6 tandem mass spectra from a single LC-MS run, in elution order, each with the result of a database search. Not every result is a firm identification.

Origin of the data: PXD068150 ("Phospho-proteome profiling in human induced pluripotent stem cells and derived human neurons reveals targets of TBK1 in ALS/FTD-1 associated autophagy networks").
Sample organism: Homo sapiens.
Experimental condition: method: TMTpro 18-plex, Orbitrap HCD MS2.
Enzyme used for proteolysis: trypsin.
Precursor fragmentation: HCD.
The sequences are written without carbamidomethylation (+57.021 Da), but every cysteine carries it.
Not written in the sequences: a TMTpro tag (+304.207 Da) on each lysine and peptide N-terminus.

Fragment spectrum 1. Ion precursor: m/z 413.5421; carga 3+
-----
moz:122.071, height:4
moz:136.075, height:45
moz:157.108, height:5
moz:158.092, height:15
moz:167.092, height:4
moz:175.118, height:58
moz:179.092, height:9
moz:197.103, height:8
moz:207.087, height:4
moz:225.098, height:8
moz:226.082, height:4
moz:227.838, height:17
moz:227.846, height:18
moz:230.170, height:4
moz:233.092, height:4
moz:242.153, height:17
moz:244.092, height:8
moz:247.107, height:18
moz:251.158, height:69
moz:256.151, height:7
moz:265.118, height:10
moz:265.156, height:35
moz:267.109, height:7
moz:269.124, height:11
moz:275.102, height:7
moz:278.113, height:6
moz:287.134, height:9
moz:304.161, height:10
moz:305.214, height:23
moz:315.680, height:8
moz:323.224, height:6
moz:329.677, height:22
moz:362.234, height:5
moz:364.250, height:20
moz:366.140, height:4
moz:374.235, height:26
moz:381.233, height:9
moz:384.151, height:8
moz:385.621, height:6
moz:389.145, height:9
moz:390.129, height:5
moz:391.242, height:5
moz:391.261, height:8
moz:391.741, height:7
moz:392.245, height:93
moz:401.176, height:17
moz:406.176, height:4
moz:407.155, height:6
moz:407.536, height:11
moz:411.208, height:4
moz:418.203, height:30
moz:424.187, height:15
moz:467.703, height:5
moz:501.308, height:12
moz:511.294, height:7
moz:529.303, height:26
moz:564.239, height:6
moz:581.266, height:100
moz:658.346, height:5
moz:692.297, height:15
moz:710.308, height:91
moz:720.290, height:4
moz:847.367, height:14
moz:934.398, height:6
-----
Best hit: SHEYNER
ID confidence: 99%
Share of listed intensity explained: 69%; Taxon: Homo sapiens
Fragment annotation: 581.266 -> y4, 392.245 -> b1, 710.308 -> y5, 175.118 -> y1, 136.075 -> immonium Y, 265.156 -> b2 2+, 418.203 -> y3, 529.303 -> b2, 305.214 -> cleaved tag, 329.677 -> b3 2+, 364.250 -> a1, 401.176 -> y3-NH3, 158.092 -> y1-NH3, 692.297 -> y5-H2O, 424.187 -> y6 2+, 847.367 -> y6, 501.308 -> a2, 407.536 -> precursor-H2O 3+, 304.161 -> y2, 389.145 -> EYN-H2O internal, 287.134 -> y2-NH3, 244.092 -> NE internal, 511.294 -> b2-H2O, 267.109 -> HE internal, 256.151 -> b2-H2O 2+, 564.239 -> y4-NH3, 278.113 -> YN internal, 407.155 -> EYN internal, 157.108 -> y1-H2O, 658.346 -> b3, 411.208 -> b4 2+, 226.082 -> NE-H2O internal

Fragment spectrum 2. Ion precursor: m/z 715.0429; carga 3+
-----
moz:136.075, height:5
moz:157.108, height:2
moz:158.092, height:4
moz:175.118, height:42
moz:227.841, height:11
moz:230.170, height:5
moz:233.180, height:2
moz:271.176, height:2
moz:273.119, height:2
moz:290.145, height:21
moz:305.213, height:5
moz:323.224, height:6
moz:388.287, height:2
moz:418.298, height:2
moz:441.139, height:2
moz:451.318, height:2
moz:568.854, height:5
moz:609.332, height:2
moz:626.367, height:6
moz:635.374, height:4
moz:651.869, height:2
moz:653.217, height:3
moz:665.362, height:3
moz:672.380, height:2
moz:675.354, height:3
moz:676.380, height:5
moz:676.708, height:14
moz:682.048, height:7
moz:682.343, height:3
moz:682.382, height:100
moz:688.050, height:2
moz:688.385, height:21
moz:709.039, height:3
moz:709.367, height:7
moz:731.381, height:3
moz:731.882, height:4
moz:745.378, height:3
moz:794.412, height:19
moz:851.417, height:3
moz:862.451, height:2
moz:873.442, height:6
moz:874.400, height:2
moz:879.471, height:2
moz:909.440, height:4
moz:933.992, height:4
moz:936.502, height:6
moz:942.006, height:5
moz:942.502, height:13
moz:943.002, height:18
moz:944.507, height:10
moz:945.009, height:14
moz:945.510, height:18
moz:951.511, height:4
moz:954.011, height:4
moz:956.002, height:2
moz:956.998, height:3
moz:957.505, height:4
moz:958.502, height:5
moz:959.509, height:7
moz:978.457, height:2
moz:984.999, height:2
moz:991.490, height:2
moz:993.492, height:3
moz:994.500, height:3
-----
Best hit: SSRKS[Phospho]DANASYLR
ID confidence: 90%
Close rivals: S[Phospho]SRKSDANASYLR - 5%; SS[Phospho]RKSDANASYLR - 5%
Share of listed intensity explained: 46%; Taxon: Homo sapiens
Fragment annotation under the best match: 682.382 -> precursor-H3PO4 3+, 175.118 -> y1, 794.412 -> y7, 709.367 -> precursor-NH3 3+, 626.367 -> b6-H3PO4 2+, 305.213 -> cleaved tag, 136.075 -> immonium Y, 568.854 -> b5-H3PO4 2+, 909.440 -> y8, 158.092 -> y1-NH3, 635.374 -> b3, 709.039 -> precursor-H2O 3+, 675.354 -> b6 2+, 609.332 -> y5, 879.471 -> b11-H3PO4 2+, 271.176 -> y2-NH3, 984.999 -> b12 2+, 978.457 -> y9-H3PO4, 273.119 -> NAS internal, 157.108 -> y1-H2O

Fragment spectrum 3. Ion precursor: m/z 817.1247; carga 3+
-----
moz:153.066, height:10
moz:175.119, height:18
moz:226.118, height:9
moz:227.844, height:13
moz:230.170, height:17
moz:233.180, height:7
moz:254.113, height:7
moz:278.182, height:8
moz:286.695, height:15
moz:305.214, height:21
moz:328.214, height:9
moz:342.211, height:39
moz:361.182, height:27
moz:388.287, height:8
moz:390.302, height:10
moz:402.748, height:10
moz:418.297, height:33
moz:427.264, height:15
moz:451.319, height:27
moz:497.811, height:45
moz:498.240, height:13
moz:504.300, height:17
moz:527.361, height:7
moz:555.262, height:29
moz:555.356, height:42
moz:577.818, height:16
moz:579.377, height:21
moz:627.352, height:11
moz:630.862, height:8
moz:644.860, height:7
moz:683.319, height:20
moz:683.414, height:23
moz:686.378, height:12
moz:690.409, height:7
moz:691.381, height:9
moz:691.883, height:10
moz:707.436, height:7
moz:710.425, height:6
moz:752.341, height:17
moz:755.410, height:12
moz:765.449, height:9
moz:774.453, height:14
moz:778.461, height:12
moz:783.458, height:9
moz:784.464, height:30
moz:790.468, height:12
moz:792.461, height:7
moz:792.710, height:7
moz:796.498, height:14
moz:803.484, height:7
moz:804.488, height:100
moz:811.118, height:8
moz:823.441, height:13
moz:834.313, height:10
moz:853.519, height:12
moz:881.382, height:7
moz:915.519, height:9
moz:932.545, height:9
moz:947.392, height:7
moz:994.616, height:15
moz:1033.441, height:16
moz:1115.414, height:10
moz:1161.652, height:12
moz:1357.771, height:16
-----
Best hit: SKTS[Phospho]PVTQQPQQK
ID confidence: 80%
Close rivals: S[Phospho]KTSPVTQQPQQK - 15%
Taxon: Homo sapiens
Fragment annotation under the best match: 804.488 -> y4, 497.811 -> b4-H3PO4 2+, 784.464 -> precursor-H3PO4 3+, 451.319 -> y1, 305.214 -> cleaved tag, 579.377 -> y2, 1357.771 -> y9, 994.616 -> b4-H3PO4, 774.453 -> b9-H3PO4 2+, 823.441 -> b9 2+, 1161.652 -> y7, 686.378 -> b7-H2O 2+, 402.748 -> y4 2+, 915.519 -> y5-NH3, 932.545 -> y5, 630.862 -> y8 2+, 811.118 -> precursor-H2O 3+, 690.409 -> y3-NH3, 644.860 -> b6 2+, 707.436 -> y3, 710.425 -> b8-H3PO4 2+

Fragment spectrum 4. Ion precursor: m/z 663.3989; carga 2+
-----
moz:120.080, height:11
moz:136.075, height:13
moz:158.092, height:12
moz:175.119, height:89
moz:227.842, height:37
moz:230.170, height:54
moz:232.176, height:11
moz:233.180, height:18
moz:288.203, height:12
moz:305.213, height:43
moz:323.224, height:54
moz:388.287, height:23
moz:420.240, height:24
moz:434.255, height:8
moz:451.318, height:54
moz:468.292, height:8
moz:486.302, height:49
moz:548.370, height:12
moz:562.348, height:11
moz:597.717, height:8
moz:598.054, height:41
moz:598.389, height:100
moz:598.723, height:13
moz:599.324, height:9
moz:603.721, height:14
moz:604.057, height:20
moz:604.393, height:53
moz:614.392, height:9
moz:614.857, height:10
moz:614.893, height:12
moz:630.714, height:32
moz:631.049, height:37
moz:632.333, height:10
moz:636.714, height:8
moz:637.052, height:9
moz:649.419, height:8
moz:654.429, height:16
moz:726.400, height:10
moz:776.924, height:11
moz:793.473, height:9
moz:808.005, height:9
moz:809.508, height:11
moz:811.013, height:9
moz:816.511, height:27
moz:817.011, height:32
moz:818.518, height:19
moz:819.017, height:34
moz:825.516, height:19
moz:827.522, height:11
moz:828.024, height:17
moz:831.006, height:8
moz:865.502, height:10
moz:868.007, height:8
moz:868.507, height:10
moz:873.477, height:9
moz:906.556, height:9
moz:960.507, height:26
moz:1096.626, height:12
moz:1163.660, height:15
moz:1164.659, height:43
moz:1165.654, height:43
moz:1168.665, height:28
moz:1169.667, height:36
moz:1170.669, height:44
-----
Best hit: DLSGPTK
ID confidence: 55%
Close rivals: DSLGPTK - 30%
Fragment annotation under the best match: 451.318 -> y1, 305.213 -> cleaved tag, 420.240 -> b1, 793.473 -> y5, 906.556 -> y6, 649.419 -> y3

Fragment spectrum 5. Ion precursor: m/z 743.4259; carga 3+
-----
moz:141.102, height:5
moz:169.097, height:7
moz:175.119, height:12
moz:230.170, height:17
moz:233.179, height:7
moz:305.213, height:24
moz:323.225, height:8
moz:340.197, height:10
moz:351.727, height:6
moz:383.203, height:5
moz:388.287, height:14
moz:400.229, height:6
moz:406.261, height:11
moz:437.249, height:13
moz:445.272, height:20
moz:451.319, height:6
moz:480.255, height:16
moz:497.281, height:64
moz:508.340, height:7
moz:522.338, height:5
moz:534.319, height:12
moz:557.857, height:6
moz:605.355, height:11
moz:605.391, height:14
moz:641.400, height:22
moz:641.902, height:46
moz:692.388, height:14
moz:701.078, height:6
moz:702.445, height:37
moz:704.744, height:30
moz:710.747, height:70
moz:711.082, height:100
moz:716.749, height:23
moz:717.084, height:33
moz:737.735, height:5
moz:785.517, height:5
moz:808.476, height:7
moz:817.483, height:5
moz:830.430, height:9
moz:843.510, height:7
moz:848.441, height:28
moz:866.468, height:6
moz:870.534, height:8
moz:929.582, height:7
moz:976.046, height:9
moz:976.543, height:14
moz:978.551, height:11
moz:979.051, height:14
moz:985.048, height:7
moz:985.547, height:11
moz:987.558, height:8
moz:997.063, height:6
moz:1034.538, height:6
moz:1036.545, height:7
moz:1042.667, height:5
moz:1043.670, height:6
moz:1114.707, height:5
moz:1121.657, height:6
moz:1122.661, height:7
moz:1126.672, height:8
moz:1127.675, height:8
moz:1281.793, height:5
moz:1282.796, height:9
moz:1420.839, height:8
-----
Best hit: GT[Phospho]PGKGATPAPPGK
ID confidence: 80%
Close rivals: GTPGKGAT[Phospho]PAPPGK - 10%
Taxon: Homo sapiens
Fragment annotation under the best match: 702.445 -> y4, 305.213 -> cleaved tag, 445.272 -> b2-H3PO4, 605.391 -> y3, 870.534 -> y6, 843.510 -> y12 2+, 508.340 -> y2, 351.727 -> y4 2+, 451.319 -> y1

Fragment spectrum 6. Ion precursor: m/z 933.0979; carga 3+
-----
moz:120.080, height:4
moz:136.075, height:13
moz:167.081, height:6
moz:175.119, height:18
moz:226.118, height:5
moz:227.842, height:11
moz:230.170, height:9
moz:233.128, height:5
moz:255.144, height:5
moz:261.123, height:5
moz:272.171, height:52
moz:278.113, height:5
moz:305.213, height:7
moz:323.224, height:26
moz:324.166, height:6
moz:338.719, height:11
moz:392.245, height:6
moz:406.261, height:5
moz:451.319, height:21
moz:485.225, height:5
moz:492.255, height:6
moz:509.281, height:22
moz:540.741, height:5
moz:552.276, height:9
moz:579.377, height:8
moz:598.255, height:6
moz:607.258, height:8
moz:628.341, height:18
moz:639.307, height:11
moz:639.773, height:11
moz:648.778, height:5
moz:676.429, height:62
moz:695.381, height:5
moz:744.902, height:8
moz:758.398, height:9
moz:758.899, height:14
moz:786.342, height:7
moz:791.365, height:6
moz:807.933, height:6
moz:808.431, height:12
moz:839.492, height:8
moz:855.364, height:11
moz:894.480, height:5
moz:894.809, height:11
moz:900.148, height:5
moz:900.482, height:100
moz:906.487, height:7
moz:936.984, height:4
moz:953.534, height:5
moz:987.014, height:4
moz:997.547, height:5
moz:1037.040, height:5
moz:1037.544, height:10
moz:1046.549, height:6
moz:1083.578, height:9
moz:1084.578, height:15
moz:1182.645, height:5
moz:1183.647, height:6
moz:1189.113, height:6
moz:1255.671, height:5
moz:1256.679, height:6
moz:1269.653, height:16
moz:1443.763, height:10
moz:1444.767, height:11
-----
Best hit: SCSM[Oxidation]S[Phospho]PQDTVTSYNYPQK
ID confidence: 98%
Share of listed intensity explained: 24%; Taxon: Homo sapiens
Fragment annotation: 676.429 -> y3, 451.319 -> y1, 136.075 -> immonium Y, 855.364 -> b5-H3PO4, 639.307 -> b3, 338.719 -> y3 2+, 552.276 -> b2, 839.492 -> y4, 579.377 -> y2, 786.342 -> b4, 305.213 -> cleaved tag, 392.245 -> b1, 953.534 -> y5